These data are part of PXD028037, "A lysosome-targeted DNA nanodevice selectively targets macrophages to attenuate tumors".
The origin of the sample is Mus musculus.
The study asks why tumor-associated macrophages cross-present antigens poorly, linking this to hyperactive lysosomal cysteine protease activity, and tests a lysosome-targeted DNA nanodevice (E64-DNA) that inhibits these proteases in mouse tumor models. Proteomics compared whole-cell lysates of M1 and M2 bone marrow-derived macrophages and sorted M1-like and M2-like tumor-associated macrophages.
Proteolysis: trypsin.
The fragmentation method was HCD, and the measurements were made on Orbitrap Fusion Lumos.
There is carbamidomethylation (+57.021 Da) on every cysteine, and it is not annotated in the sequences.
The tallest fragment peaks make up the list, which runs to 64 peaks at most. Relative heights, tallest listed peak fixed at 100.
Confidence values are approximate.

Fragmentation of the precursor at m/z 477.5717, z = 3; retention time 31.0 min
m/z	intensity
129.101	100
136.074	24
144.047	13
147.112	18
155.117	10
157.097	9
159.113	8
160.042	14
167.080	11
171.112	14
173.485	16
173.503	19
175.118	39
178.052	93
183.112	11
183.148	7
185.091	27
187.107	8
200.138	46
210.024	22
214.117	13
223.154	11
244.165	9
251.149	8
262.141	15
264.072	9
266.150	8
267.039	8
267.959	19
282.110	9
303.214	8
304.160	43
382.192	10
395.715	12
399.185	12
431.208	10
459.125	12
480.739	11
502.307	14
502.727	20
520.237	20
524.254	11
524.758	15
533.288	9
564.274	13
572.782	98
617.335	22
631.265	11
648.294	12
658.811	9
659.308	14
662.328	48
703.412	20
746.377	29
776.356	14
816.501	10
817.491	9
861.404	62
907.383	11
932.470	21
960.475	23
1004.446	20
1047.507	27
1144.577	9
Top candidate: NLAKPMGAQTDER
Match confidence: fairly confident
Modifications: none
Chemical formula: C58H99N19O21S
Monoisotopic mass: 1429.6984 Da
Bonds covered: 7 of 12
From protein: WD repeat and FYVE domain-containing protein 3 (Wdfy3, Q6VNB8)
Location: 2733-2745
Protein's organism: Mus musculus
Assigned peaks: 175.12 y1, 304.16 y2, 520.24 y4, 648.29 y5, 776.36 y7, 907.38 y8, 1004.45 y9, 502.73 y9(2+), 564.27 b11(2+), 631.27 y5-NH3, 200.14 a2
Looks chimeric with: IGDPSVDEDAQKR (3+), giving 171.11 b2, 303.21 y2, 502.31 y4, 617.34 y5, 746.38 y6, 861.40 y7, 960.48 y8, 1047.51 y9